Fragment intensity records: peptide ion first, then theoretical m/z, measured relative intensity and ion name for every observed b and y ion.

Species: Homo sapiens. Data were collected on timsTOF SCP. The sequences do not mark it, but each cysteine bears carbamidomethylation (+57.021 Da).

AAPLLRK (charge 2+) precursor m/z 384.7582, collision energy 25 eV
303.21 94 y2
416.30 53 y3
529.38 100 y4
626.43 27 y5
697.47 90 y6

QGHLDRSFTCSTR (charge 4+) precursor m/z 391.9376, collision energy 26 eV
276.17 51 y2
354.18 62 b6^2
363.20 100 y3
507.74 28 y8^2
523.23 55 y4
551.26 44 b5
565.26 61 y9^2
621.80 34 y10^2
624.28 14 y5
771.35 35 y6

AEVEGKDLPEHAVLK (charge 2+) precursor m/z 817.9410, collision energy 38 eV
300.16 88 b3
567.36 98 y5
729.34 80 b7
793.46 58 y7
906.54 14 y8
1021.57 100 y9

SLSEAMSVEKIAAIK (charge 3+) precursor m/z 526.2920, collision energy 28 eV
201.12 65 b2
515.36 57 y5
580.84 49 y11^2
643.45 8 y6
688.88 58 y13^2
706.31 55 b7
772.49 100 y7
958.59 40 y9

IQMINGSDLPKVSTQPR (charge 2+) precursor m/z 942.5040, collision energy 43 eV
242.15 49 b2
373.19 76 b3
501.28 74 y4
588.31 55 y5
600.32 49 b5
687.38 100 y6
912.53 49 y8

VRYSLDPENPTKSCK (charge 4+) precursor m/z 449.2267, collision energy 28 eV
253.64 56 b4^2
256.18 25 b2
307.14 28 y2
360.69 65 y6^2
367.70 44 b6^2
394.18 53 y3
417.71 56 y7^2
419.24 36 b3
482.23 54 y8^2
506.27 100 b4
522.27 37 y4
530.76 51 y9^2
619.36 23 b5
623.32 23 y5
720.37 42 y6
734.38 16 b6
744.38 51 b13^2
834.41 28 y7

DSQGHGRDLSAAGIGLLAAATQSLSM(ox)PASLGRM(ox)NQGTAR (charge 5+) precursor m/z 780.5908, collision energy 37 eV
404.23 52 y4
427.18 52 b8^2
483.72 85 b9^2
525.21 48 b5
527.24 9 b10^2
532.28 44 y5
560.29 60 y10^2
562.76 57 b11^2
598.28 9 b12^2
603.80 67 y11^2
626.79 67 b13^2
639.32 36 y12^2
683.33 91 b14^2
687.85 53 y13^2
711.84 100 b15^2
761.37 57 y14^2
768.38 52 b16^2
804.88 38 y15^2
824.92 23 b17^2
860.44 63 b18^2
861.42 47 y16^2
895.96 34 b19^2
966.44 22 b9
1019.49 42 y19^2

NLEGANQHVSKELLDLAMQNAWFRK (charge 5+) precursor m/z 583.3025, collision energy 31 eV
357.18 25 b3
414.20 61 b4
450.28 77 y3
576.29 56 y9^2
632.83 55 y10^2
636.36 100 y4
654.32 19 b12^2
690.35 33 y11^2
707.40 65 y5
821.44 20 y6
949.50 43 y7
1080.54 59 y8

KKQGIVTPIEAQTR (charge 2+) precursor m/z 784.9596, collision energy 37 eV
257.20 73 b2
385.26 49 b3
475.26 66 y4
555.36 100 b5
604.30 58 y5
654.43 55 b6
755.48 27 b7
814.44 58 y7
915.49 51 y8
1014.56 43 y9
1184.66 36 y11